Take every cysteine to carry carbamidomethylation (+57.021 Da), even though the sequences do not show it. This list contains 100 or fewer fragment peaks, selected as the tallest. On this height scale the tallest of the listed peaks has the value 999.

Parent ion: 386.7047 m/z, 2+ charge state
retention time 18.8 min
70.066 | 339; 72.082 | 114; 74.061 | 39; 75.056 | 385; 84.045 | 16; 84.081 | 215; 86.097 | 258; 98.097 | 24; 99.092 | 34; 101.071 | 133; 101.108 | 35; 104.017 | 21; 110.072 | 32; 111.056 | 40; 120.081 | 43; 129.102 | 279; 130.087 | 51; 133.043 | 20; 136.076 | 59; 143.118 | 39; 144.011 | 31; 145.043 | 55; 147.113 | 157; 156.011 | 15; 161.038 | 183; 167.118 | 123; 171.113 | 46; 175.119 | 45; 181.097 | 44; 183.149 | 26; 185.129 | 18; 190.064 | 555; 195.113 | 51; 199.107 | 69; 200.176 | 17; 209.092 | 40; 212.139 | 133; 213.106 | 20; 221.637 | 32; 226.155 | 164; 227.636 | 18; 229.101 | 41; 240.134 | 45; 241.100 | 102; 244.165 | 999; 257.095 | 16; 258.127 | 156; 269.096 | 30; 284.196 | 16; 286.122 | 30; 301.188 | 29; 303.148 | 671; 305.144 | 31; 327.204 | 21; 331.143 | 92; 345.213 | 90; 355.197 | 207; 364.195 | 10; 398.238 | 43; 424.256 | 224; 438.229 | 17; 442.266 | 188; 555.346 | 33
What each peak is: 147.113 = y1, 244.165 = y2, 345.213 = y3, 171.113 = b2, 129.102 = y1-18, 130.087 = y1-17, 226.155 = y2-18, 327.204 = y3-18, 143.118 = a2, 70.066 = imm P, 74.061 = imm T, 84.081 = imm K-17, 86.097 = imm L/I, 101.108 = imm K, 133.043 = imm C(cam)
Best match: GLPCTPK, probability 0.40; else AQMPTPK, probability 0.20; else something else, probability 0.40
More than one sequence is compatible with the scan.
Observed mass: 771.395 Da

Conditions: Material from Homo sapiens was analysed. Experimental condition: strain: HEK293T; material: cells; treatment: paclitaxel (mitotic arrest); time: mitosis; medium: DMEM with 10% fetal bovine serum; extract: anti-FLAG immunoprecipitation, in-gel digest. Peptides were generated by digestion with trypsin. Instrument: Q Exactive HF, HCD.